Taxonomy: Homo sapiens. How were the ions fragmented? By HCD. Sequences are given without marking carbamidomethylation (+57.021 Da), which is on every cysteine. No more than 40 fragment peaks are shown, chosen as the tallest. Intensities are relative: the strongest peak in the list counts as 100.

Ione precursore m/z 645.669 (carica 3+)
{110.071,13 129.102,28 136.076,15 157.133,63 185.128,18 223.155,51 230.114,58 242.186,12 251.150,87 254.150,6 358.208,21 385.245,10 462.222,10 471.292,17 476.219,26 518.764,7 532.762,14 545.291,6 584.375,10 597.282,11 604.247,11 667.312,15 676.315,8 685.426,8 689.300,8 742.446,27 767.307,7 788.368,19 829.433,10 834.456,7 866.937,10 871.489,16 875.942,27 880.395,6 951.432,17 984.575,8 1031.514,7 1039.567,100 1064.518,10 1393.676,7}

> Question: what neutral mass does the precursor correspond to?
1933.985 Da, calculated as (m/z − 1.00728) × 3.

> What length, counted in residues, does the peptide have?
17 residues in total.

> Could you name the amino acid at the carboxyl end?
Asparagine, symbol N.

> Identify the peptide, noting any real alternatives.
1. ALN[+0.9840]DHHVYLEGTLLKPN 99%

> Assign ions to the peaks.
{"110.071": "imm H", "136.076": "imm Y", "157.133": "a2", "185.128": "b2", "230.114": "y2", "242.186": "LK internal", "358.208": "y3", "385.245": "GTLL internal", "471.292": "y4", "476.219": "b8^2+", "532.762": "b9^2+", "584.375": "y5", "597.282": "b10^2+", "667.312": "b12-H2O^2+", "676.315": "b12^2+", "685.426": "y6", "689.300": "b6", "742.446": "y7", "788.368": "b7", "866.937": "y15-H2O^2+", "871.489": "y8", "875.942": "y15^2+", "951.432": "b8", "984.575": "y9", "1064.518": "b9"}